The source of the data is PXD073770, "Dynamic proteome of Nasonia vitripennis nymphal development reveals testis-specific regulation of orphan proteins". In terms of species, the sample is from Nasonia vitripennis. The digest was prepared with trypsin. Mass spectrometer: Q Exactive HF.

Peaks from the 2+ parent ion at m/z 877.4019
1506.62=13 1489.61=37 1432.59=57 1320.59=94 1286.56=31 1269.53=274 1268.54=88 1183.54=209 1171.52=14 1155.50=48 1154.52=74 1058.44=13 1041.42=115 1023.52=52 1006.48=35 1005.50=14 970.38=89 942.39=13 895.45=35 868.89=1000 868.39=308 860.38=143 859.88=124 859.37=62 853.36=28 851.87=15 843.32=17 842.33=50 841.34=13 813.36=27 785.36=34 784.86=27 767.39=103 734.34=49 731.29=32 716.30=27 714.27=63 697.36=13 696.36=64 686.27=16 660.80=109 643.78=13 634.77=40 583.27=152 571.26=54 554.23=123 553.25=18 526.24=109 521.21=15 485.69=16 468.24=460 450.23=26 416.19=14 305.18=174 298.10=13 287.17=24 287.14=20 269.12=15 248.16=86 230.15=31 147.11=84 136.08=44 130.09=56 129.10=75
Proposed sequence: QGTFHC[Carbamidomethyl]QQALDYGTK
Posterior probability: 0.99
Modified residues: carbamidomethylation on C6; Monoisotopic mass: 1752.7890 Da; Error: +0.2 ppm; Intensity explained: 86%; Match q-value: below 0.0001; Protein match: Succinate--CoA ligase [ADP/GDP-forming] subunit alpha, mitochondrial (A0A7M7IVN7); Protein positions: 52-66; Taxon: Nasonia vitripennis; Precursor neutral mass: 1752.789 Da; Stretches of unproven order: none
Matched peaks: y1 147.11; y2 248.16; y3 305.18; y4 468.24; y5 583.27; y6 696.36; y7 767.39; y8 895.45; y10 1183.54; y11 1320.59; y11++ 660.80; y12++ 734.34; y13++ 784.86; y14++ 813.36; b3 287.14; b5 571.26; b6 731.29; b9 1058.44; b10 1171.52; b11 1286.56; b11++ 643.78; y1-H2O 129.10; y1-NH3 130.09; y2-H2O 230.15; y3-H2O 287.17; y4-H2O 450.23; y9-H2O 1005.50; y9-NH3 1006.48; b3-H2O 269.12; b4-H2O 416.19; b5-H2O 553.25; b5-NH3 554.23; b6-NH3 714.27; b7-H2O 841.34; b7-NH3 842.33; b8-NH3 970.38; b8-NH3++ 485.69; b9-NH3 1041.42; b9-NH3++ 521.21; b11-H2O 1268.54; b11-NH3 1269.53; b11-H2O++ 634.77; b12-NH3 1432.59; b12-H2O++ 716.30; b13-NH3 1489.61; precursor-H2O++ 868.39; precursor-NH3++ 868.89; internal-HC[Carbamidomethyl] 298.10; Y immonium 136.08; y13++ isotope 785.36